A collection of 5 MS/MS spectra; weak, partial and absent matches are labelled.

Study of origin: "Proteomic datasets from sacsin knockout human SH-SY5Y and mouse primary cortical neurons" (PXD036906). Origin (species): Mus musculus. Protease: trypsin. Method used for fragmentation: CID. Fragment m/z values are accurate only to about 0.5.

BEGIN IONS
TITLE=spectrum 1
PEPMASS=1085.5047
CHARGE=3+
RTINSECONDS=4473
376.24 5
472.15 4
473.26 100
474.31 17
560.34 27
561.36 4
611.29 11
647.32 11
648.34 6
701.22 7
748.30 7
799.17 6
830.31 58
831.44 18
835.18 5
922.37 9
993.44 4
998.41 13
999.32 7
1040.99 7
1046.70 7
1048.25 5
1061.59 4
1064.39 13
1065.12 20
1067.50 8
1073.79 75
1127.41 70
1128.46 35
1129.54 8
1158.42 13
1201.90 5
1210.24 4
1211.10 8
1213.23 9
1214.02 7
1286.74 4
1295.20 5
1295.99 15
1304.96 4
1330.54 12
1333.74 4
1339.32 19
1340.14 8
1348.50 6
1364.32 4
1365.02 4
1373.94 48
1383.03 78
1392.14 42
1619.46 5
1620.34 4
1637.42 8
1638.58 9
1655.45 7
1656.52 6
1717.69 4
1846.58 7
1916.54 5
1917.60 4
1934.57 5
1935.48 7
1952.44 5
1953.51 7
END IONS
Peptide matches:
* [TMT6plex]-EAAEAEPAEPSS[Phospho]PAAEAEGASASSTSSPK[TMT6plex] [55%]
* [TMT6plex]-EAAEAEPAEPSSPAAEAEGAS[Phospho]ASSTSSPK[TMT6plex] [35%]
* [TMT6plex]-EAAEAEPAEPS[Phospho]SPAAEAEGASASSTSSPK[TMT6plex] [10%]
From protein: Myristoylated alanine-rich C-kinase substrate (Marcks, P26645); Organism: Mus musculus; Precursor neutral mass: 3253.492 Da
Marked peaks (top candidate): 376.24 y1 | 473.26 y2 | 474.31 y2 isotope | 560.34 y3 | 561.36 y3 isotope | 647.32 y4 | 648.34 y4 isotope | 701.22 b5 | 748.30 y5 | 830.31 b6 | 831.44 b6 isotope | 922.37 y7 | 993.44 y8 | 998.41 b8 | 999.32 b8 isotope | 1064.39 y20++ | 1127.41 b9 | 1128.46 b9 isotope | 1158.42 b22-H2O++ or b22-NH3++ | 1213.23 y23++ | 1295.99 b25-H2O++ or b25-NH3++ | 1339.32 b26-H2O++ | 1348.50 b26++ | 1364.32 y27-H3PO4++ | 1383.03 b27-H2O++ | 1717.69 b15 | 1846.58 b16

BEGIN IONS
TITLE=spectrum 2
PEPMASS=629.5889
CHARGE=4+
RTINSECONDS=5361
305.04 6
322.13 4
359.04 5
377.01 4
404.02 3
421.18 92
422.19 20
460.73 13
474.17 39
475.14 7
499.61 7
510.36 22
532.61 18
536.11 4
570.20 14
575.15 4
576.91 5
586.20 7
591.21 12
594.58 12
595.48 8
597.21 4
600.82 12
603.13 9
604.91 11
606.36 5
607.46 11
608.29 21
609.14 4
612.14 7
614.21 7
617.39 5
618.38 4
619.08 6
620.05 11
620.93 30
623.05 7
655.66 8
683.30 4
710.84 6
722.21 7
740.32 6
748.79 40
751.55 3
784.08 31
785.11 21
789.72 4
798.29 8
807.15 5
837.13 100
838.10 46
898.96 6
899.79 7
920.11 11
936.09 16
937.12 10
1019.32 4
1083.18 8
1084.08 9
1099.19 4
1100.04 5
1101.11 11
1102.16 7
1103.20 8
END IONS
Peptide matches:
* [TMT6plex]-ITS[Phospho]PVLVGEENNVVHNQK[TMT6plex] [80%]
* [TMT6plex]-IT[Phospho]SPVLVGEENNVVHNQK[TMT6plex] [10%]
From protein: Rho guanine nucleotide exchange factor 12 (Arhgef12, Q8R4H2); Organism: Mus musculus; Precursor neutral mass: 2514.326 Da
Marked peaks (top candidate): 510.36 b7++ | 594.58 b9-H2O++ | 603.13 b9++ | 619.08 b10-H3PO4++ | 655.66 y9++ | 748.79 y11++

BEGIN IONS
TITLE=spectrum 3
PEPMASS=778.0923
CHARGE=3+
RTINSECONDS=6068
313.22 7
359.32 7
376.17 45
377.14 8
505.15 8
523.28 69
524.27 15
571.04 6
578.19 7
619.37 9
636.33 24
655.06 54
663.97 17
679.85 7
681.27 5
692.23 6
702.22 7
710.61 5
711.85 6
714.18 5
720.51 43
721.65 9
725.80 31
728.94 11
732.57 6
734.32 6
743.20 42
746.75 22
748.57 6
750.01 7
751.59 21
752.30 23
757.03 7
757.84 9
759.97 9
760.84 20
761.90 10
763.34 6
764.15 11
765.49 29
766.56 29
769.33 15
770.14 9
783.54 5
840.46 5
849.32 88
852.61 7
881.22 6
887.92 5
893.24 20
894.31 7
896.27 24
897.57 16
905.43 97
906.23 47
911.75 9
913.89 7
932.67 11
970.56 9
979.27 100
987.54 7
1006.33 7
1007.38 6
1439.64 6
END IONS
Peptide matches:
* [TMT6plex]-MSSTFIGNSTAIQELFK[TMT6plex] [35%]
* [TMT6plex]-M[Oxidation]SATFIGNSTAIQELFK[TMT6plex] [25%]
* [TMT6plex]-M[Oxidation]ASTFIGNSTAIQELFK[TMT6plex] [25%]
Precursor neutral mass: 2331.255 Da
Marked peaks (top candidate): 376.17 y1 | 377.14 y1 isotope | 505.15 y2-H2O | 523.28 y2 | 524.27 y2 isotope | 619.37 b10-H2O++ or y3-NH3 | 636.33 y3 or b4 | 655.06 b11-H2O++ | 663.97 b11++ | 681.27 y10-H2O++ | 720.51 b12++ | 765.49 y4 | 783.54 b5 | 849.32 y13++ or b14++ | 893.24 y5 | 894.31 y5 isotope | 896.27 b6 | 905.43 b15++ | 979.27 b16++ | 1006.33 y6 | 1439.64 b12

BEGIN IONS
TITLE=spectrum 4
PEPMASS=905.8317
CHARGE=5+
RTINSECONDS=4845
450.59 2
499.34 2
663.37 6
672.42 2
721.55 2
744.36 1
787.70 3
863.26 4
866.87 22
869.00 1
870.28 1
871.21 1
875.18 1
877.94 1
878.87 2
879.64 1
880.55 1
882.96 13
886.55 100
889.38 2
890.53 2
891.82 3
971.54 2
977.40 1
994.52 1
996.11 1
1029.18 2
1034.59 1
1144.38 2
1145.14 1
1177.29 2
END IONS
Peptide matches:
* [TMT6plex]-QK[TMT6plex]S[Phospho]DAEEDGVTGSQDEEDS[Phospho]K[TMT6plex]PK[TMT6plex]AEEDEILNR [20%]
* [TMT6plex]-QK[TMT6plex]S[Phospho]DAEEDGVTGS[Phospho]QDEEDSK[TMT6plex]PK[TMT6plex]AEEDEILNR [15%]
* [TMT6plex]-QK[TMT6plex]S[Phospho]DAEEDGVT[Phospho]GSQDEEDSK[TMT6plex]PK[TMT6plex]AEEDEILNR [10%]
Precursor neutral mass: 4524.122 Da
Marked peaks (top candidate): 721.55 b8++ | 886.55 p-H3PO4^5 | 891.82 y19-H3PO4+++ | 1177.29 y27+++

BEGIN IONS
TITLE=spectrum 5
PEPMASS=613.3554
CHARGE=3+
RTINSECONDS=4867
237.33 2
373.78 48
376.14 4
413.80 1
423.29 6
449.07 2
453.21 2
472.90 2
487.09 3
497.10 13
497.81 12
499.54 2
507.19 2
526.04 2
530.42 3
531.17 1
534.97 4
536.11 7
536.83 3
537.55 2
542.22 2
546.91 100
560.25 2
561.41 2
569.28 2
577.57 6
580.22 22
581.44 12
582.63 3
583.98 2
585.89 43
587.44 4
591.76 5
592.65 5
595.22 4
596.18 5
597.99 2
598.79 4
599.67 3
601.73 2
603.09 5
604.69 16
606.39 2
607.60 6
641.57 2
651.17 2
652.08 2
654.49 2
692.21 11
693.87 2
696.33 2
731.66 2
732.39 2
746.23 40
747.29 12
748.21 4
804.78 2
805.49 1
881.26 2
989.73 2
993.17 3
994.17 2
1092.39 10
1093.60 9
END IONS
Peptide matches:
* [TMT6plex]-STFSVEIVPIC[Carbamidomethyl]K[TMT6plex] [30%]
Precursor neutral mass: 1837.044 Da
Marked peaks: 373.78 y4++ | 376.14 y1 | 423.29 y5++ | 497.10 b7++ | 536.11 y2 | 546.91 b8++ | 595.22 b9++ | 746.23 y4 | 747.29 y4 isotope | 1092.39 b8